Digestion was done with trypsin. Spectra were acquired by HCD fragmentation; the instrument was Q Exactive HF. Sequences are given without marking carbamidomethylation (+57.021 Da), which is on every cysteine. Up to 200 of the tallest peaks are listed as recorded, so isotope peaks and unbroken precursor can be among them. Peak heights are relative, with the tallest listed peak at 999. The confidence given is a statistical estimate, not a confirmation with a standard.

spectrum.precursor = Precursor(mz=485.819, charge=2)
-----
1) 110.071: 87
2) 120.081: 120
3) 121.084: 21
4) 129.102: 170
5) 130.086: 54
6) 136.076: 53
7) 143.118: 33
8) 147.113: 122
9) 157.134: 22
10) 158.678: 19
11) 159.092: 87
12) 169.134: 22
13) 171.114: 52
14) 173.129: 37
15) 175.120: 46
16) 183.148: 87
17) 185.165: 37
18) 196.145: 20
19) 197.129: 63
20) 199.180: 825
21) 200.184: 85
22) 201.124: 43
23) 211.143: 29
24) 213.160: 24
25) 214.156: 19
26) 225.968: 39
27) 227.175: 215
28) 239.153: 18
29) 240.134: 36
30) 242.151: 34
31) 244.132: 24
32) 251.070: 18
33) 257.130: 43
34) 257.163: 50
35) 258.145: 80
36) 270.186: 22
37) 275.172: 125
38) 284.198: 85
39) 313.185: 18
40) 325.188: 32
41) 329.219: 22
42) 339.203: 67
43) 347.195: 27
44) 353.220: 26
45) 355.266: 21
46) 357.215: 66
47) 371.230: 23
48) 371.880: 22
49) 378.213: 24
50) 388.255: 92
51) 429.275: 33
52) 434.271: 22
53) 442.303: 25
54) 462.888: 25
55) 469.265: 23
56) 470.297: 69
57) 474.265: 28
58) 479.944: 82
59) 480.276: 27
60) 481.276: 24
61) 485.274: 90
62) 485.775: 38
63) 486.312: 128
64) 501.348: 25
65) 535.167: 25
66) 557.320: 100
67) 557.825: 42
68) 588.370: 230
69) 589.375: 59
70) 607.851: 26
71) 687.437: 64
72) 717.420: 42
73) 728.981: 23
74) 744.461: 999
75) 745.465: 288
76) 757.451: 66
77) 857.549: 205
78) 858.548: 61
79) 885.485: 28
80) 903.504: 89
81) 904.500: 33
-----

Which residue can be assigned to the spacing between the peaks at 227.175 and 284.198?
The step is 57.023; glycine (G) has residue mass 57.021 and matches it.

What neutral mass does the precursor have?
969.623 Da [(m/z − 1.00728) × 2].

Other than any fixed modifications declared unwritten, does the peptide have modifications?
None.

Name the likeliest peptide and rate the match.
LLGVSLIQK 0.99

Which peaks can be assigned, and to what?
ion	m/z
y1-H2O	129.102
y1-NH3	130.086
int. LG-CO	143.118
y1	147.113
int. LG	171.114
int. SL-CO	173.129
a2	199.180
a2 13C	200.184
int. SL	201.124
int. IQ-CO	214.156
b2	227.175
int. IQ	242.151
y2-H2O	257.163
y2-NH3	258.145
y2	275.172
b3	284.198
int. LGVS	357.215
y3-NH3	371.230
y3	388.255
y8++	429.275
a5	442.303
b5	470.297
y5	588.370
y5 13C	589.375
y6	687.437
y7	744.461
y7 13C	745.465
y8	857.549
y8 13C	858.548

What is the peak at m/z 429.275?
m/z 429.275, ion y8++, the last 8 residues (LGVSLIQK), charge 2+.

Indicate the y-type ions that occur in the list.
y1, y2, y3, y5, y6, y7 and y8.

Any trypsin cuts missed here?
No, none.

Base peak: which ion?
The peak at m/z 744.461 comes from y7, that is, the last 7 residues (GVSLIQK), charge 1+.